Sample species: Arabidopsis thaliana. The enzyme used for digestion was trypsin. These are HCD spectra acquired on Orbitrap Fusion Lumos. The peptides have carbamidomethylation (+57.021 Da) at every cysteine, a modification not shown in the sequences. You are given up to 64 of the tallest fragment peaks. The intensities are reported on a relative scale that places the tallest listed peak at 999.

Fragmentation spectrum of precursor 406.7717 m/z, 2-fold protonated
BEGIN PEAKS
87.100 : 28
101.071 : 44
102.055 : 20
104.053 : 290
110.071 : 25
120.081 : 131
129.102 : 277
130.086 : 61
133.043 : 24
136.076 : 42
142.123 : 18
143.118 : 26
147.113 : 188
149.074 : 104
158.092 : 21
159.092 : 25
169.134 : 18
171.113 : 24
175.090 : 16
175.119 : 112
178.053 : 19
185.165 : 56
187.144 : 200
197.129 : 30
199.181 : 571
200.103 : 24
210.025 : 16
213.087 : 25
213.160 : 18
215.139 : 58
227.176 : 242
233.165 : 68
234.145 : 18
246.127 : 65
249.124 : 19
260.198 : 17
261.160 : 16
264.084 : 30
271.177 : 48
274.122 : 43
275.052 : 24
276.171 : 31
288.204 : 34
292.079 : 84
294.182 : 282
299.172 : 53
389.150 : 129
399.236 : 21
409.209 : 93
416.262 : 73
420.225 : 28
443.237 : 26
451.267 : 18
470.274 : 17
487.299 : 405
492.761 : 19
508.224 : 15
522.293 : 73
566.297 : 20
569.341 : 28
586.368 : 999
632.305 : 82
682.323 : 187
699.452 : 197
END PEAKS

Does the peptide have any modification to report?
No modification to report.

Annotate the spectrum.
175.119 → y(1) +R
288.204 → y(2) +I
416.262 → y(3) +Q
487.299 → y(4) +A
586.368 → y(5) +V
699.452 → y(6) +L
227.176 → b(2) +LL
158.092 → y(1)-NH3
271.177 → y(2)-NH3
399.236 → y(3)-NH3
470.274 → y(4)-NH3
569.341 → y(5)-NH3
199.181 → a(2)
143.118 → internal VA-CO
171.113 → internal VA
185.165 → internal LV-CO
200.103 → internal AQ
213.160 → internal LV
299.172 → internal VAQ
101.071 → imm Q

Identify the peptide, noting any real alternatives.
LLVAQIR - almost certain, 99%

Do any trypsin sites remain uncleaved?
Count: 0.

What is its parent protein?
Uncharacterized protein (At3g53560, A0A384KTJ9), residues 291 to 297; it is shared, with other genes numbering 7.

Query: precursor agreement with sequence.
m/z calculated: 406.7713. Resulting error: +1.1 ppm.